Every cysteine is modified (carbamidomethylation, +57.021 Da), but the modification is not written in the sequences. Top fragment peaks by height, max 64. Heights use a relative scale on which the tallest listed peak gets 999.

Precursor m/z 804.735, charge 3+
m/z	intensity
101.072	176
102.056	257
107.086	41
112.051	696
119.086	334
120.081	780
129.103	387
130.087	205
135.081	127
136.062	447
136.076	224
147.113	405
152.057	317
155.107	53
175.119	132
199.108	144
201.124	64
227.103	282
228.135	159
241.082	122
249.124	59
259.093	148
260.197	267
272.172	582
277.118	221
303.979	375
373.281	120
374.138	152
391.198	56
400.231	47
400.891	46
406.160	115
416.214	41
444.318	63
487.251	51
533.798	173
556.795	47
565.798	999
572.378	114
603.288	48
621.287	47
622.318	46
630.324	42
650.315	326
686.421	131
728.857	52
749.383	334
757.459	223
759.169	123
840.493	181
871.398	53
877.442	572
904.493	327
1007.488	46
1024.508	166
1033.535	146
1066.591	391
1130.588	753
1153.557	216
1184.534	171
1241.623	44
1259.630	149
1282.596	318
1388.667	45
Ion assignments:
* 147.113 = y1
* 260.197 = y2
* 373.281 = y3
* 444.318 = y4
* 572.378 = y5
* 686.421 = y6
* 757.459 = y7
* 904.493 = y8
* 1033.535 = y9
* 1130.588 = y10
* 565.798 = y10^2
* 1259.630 = y11
* 630.324 = y11^2
* 1388.667 = y12
* 416.214 = b4
* 487.251 = b5
* 650.315 = b6
* 749.383 = b7
* 877.442 = b8
* 1024.508 = b9
* 1153.557 = b10
* 1282.596 = b11
* 129.103 = y1-H2O
* 130.087 = y1-NH3
* 840.493 = y8-CH4SO
* 1066.591 = y10-CH4SO
* 533.798 = y10-CH4SO^2
* 556.795 = y10-H2O^2
* 1241.623 = y11-H2O
* 1007.488 = b9-NH3
* 622.318 = a6
* 199.108 = internal EP-CO
* 227.103 = internal EP
* 228.135 = internal VQ
* 241.082 = internal EE-H2O
* 249.124 = internal FE-CO
* 259.093 = internal EE
* 277.118 = internal FE
* 374.138 = internal PEM[+15.9949]
* 391.198 = internal YVQ
* 406.160 = internal FEE
* 101.072 = Imm-Q
* 102.056 = Imm-E
* 120.081 = Imm-F
* 136.076 = Imm-Y
Match: KTGEAYVQFEEPEM[+15.9949]ANQALLK, probability 99%
Modified residues: oxidation on M14
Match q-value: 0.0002
Source protein: G-rich sequence factor 1 (Grsf1, Q8C5Q4)
Residues: 288-308
Taxon: Mus musculus
Residues whose order the peaks leave open: K1-E4

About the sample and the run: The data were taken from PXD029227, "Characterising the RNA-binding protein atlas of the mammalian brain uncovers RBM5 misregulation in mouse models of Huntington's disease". The biological source of the sample is Mus musculus. Sample details: material: brain hemisphere dissociated cells; genotype: wild type (R6/2 littermate); treatment: UV cross-linked (254 nm); extract: oligo(dT) pull-down of RNA-bound peptides; method: Q Exactive HF, C18 nanoLC, DDA. The proteins were cleaved with trypsin. Fragmentation method: HCD.